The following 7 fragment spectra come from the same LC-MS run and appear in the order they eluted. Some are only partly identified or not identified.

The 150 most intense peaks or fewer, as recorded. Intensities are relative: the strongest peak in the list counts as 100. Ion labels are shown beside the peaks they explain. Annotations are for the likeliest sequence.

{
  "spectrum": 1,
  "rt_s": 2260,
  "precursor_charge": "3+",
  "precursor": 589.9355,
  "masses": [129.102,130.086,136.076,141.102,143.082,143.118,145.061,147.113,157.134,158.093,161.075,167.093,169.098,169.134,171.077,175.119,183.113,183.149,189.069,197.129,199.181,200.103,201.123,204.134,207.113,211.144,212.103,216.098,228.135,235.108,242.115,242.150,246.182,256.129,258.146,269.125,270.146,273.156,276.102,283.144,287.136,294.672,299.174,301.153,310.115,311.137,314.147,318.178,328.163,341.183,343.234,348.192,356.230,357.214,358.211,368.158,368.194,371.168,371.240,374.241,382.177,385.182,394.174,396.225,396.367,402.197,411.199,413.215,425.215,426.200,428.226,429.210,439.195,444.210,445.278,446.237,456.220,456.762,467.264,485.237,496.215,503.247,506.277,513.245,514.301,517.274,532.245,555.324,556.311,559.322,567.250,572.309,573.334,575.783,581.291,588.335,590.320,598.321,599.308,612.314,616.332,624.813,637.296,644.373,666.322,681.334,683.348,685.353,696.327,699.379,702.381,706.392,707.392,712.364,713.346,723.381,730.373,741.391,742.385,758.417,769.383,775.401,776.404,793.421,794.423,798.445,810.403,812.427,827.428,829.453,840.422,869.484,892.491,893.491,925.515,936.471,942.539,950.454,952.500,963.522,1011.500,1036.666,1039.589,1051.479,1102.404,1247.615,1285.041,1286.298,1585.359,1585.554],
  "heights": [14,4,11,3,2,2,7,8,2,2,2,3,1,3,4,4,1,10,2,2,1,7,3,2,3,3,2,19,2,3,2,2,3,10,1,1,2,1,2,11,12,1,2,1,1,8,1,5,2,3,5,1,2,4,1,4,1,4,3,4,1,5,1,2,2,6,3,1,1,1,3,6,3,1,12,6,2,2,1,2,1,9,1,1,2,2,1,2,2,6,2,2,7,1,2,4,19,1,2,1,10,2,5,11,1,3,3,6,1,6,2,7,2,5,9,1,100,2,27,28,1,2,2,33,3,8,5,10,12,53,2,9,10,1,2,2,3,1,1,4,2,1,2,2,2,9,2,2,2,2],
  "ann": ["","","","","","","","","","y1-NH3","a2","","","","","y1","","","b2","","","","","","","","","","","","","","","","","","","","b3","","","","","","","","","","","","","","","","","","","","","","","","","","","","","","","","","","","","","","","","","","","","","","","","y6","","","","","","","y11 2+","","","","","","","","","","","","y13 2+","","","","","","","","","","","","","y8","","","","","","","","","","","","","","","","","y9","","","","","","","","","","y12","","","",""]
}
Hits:
- GMSMNPVDH(cam)PLGGGEGR, possible, 40%

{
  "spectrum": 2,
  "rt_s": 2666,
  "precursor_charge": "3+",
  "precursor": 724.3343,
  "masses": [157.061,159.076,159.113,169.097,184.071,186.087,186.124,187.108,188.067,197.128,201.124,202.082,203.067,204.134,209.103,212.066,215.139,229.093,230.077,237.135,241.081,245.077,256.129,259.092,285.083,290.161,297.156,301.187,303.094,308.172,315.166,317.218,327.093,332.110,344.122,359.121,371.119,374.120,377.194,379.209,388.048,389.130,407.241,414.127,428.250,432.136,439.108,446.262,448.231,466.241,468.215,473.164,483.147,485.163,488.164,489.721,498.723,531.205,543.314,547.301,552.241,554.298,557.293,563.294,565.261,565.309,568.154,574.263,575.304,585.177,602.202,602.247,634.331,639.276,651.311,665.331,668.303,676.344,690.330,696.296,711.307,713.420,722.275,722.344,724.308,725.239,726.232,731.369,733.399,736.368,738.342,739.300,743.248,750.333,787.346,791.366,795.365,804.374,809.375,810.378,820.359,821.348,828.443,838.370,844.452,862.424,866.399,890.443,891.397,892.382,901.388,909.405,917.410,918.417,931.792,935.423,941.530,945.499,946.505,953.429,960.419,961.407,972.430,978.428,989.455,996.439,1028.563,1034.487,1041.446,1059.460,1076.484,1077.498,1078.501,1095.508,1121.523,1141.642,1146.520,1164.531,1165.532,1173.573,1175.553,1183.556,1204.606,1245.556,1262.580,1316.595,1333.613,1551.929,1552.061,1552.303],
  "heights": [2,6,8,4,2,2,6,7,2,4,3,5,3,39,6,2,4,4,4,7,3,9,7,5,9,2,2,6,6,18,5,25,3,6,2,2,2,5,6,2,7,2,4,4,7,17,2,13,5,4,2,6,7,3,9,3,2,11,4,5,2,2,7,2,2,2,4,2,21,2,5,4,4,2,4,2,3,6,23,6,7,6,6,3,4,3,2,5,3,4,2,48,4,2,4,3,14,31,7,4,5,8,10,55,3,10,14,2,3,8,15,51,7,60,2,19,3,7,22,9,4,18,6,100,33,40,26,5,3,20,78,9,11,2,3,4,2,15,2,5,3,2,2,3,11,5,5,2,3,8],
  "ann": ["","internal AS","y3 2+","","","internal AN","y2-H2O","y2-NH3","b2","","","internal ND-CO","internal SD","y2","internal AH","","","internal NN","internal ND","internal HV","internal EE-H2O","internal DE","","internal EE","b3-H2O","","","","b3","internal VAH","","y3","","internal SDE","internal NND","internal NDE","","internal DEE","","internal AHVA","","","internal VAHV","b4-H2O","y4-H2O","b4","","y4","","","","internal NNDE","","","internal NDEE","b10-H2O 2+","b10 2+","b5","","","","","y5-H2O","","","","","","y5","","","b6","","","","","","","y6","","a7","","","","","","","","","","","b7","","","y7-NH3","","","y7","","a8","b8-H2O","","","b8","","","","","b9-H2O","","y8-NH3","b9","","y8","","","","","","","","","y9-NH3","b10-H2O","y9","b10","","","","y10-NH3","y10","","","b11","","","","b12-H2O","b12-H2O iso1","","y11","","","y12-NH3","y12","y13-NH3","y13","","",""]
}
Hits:
- (carb)-GSDEVAHVASVSANNDEEIGK, probable, 85%
Modified residues: carbamylation on the N-terminus
Calculated mass: 2169.9774 Da
Source protein: Chaperonin GroEL (groL, A0A0B7GQ81)
Protein positions: 139-159

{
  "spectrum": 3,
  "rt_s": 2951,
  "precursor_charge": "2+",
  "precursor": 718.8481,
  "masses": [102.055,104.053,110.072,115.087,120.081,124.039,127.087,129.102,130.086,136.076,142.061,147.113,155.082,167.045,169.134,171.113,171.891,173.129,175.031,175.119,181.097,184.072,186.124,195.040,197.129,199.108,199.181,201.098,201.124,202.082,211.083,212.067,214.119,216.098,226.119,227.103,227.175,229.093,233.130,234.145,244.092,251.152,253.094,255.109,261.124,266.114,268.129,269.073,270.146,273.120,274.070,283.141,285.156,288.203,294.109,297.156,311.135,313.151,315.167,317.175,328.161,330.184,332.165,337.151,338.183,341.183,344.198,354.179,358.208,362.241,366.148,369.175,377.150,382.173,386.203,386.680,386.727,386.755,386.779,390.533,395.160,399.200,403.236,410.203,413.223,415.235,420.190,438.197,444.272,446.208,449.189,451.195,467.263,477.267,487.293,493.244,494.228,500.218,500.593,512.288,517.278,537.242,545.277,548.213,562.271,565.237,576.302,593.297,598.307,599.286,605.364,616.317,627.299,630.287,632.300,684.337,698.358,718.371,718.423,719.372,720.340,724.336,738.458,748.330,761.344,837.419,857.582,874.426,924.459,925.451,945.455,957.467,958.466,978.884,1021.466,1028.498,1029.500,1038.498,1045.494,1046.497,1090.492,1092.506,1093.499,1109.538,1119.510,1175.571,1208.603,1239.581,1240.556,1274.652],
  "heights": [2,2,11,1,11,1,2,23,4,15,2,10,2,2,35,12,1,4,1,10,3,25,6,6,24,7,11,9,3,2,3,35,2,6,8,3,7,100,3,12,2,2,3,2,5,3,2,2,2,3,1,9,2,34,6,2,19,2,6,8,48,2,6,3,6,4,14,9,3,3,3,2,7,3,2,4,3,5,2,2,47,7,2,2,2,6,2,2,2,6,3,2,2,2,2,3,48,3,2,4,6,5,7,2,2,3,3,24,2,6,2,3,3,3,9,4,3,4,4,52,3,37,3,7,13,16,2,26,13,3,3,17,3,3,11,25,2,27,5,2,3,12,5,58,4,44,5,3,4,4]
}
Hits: unassigned

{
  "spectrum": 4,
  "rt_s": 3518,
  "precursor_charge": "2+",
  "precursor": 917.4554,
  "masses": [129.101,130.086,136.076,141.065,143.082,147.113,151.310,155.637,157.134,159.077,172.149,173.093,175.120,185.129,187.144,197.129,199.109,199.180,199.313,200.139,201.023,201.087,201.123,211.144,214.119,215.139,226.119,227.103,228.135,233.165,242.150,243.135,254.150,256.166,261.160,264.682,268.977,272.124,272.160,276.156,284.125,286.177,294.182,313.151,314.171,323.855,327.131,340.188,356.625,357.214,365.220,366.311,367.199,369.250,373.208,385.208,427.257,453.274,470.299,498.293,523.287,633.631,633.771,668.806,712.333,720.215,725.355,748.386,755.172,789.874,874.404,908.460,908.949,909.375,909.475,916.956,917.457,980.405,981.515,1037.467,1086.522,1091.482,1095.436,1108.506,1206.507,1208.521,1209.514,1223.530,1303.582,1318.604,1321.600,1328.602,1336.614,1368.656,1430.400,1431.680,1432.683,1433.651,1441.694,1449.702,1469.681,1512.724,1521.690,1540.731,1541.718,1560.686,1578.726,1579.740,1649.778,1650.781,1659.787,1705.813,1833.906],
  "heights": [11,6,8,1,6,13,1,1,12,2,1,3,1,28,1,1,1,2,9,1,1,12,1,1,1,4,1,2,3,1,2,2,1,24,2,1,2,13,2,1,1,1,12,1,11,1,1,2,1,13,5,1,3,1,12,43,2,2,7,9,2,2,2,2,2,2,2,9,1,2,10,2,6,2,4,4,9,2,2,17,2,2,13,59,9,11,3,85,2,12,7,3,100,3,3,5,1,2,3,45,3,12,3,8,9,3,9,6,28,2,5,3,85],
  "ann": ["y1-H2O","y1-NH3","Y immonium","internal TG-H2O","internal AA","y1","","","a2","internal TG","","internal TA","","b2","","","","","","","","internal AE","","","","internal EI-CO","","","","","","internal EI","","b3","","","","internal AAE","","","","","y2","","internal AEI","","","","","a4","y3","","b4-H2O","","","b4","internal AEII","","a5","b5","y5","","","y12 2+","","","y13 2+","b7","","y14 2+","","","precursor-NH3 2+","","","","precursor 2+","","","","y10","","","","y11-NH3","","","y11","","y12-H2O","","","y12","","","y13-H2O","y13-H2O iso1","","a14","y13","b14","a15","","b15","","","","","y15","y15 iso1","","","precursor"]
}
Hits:
- LAAEIIDAYNNTGTAFK plus a sodium ion in place of a proton (+21.982 Da), site not determined, probable, 90%

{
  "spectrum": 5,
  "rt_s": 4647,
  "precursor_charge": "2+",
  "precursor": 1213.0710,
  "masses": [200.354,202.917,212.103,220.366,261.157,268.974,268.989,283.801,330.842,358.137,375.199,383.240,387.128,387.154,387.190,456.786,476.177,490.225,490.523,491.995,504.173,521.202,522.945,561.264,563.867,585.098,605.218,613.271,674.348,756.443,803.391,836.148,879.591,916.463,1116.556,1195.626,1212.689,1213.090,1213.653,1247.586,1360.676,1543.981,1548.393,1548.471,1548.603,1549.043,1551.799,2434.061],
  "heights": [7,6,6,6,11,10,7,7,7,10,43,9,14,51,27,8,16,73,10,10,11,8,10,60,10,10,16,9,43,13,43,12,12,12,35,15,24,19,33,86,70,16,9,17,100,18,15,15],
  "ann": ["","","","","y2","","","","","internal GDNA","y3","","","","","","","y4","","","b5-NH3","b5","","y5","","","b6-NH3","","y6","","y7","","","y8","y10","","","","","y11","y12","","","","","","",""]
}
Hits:
- YGDNATDNTIIMEAIELAN(deam)NNK, probable, 95%
Modified residues: deamidation on N19
Calculated mass: 2424.1115 Da
Source protein: NYN domain-containing protein (FUT82_03675, A0A0B7GZI4)
Protein positions: 66-87

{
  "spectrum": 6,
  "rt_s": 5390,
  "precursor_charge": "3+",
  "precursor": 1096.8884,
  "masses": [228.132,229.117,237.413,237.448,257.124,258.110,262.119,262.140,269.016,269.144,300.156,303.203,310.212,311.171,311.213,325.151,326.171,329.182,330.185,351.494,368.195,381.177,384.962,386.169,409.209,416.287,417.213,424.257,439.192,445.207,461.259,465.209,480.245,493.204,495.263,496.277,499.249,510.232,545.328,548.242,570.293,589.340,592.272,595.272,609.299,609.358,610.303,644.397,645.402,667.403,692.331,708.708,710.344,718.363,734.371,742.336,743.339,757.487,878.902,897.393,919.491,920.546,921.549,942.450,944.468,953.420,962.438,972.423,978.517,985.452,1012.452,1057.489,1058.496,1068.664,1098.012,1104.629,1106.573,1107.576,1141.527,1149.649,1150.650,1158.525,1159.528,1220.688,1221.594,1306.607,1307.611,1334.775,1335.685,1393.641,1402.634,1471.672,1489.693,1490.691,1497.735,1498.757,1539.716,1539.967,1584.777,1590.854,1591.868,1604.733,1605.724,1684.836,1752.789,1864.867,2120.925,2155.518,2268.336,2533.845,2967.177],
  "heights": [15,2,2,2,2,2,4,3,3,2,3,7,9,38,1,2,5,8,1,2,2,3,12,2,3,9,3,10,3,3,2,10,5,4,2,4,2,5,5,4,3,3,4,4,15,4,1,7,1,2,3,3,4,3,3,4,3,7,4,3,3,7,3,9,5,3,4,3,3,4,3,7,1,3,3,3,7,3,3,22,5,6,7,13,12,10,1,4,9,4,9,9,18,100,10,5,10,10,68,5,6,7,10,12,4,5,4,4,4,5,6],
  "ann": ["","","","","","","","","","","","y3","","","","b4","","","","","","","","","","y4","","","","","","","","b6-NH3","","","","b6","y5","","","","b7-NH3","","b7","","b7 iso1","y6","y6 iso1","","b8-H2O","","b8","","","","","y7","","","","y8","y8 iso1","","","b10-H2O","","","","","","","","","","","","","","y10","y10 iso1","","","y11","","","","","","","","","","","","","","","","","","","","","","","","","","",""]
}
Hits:
- AVN(-nh3)GANVTC(cam)TIASDNVQGAELATQYLVELVGK, unlikely, 25%
- AVNGAN(-nh3)VTC(cam)TIASDNVQGAELATQYLVELVGK, unlikely, 10%

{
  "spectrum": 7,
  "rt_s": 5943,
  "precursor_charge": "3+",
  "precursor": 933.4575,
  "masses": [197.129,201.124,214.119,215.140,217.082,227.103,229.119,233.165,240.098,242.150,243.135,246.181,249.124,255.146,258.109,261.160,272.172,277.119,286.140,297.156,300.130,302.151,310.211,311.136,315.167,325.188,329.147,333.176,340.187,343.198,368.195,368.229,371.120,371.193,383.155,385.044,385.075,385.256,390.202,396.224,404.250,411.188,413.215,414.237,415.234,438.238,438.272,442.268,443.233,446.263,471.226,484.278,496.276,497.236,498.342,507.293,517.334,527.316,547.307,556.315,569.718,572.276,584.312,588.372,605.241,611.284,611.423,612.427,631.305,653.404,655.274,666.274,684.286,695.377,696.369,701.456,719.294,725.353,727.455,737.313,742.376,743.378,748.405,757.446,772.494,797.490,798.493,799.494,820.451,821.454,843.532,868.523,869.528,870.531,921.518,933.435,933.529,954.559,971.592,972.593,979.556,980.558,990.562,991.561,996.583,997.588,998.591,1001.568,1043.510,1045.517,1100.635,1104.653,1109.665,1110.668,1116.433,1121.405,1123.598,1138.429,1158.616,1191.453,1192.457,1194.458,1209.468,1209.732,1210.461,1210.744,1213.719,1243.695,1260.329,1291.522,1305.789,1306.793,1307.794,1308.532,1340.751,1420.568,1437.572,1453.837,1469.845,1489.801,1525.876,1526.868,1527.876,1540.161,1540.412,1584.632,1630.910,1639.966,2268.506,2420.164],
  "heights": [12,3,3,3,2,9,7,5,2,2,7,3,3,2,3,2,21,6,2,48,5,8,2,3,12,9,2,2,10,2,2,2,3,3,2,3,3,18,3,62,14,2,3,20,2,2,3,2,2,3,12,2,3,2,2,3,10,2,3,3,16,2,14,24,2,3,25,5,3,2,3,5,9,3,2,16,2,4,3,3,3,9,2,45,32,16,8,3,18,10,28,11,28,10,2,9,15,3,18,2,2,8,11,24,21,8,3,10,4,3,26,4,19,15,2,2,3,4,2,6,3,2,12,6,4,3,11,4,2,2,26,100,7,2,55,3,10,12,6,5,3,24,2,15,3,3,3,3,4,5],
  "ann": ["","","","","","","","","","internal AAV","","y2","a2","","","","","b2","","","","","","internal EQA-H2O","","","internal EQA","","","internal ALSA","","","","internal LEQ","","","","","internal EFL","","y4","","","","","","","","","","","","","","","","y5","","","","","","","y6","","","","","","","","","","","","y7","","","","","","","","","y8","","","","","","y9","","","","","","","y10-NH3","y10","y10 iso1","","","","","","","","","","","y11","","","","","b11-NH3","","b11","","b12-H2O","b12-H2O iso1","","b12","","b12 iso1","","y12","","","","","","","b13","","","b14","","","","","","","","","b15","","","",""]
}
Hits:
- FEN(deam)GTSDNSNAAVEFLEQAAIALSAVK as its M+1 isotope, possible, 60%
- FENGTSDN(deam)SNAAVEFLEQAAIALSAVK as its M+1 isotope, unlikely, 15%
- FENGTSDNSN(deam)AAVEFLEQAAIALSAVK as its M+1 isotope, unlikely, 10%
Source protein: Uncharacterized protein (FUT82_12870, A0A0B7GZW9)
Protein positions: 275-301

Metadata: Sample details: organism: Treponema phagedenis; material: cell pellet. Proteins were proteolysed with trypsin. Instrument of acquisition: Q Exactive.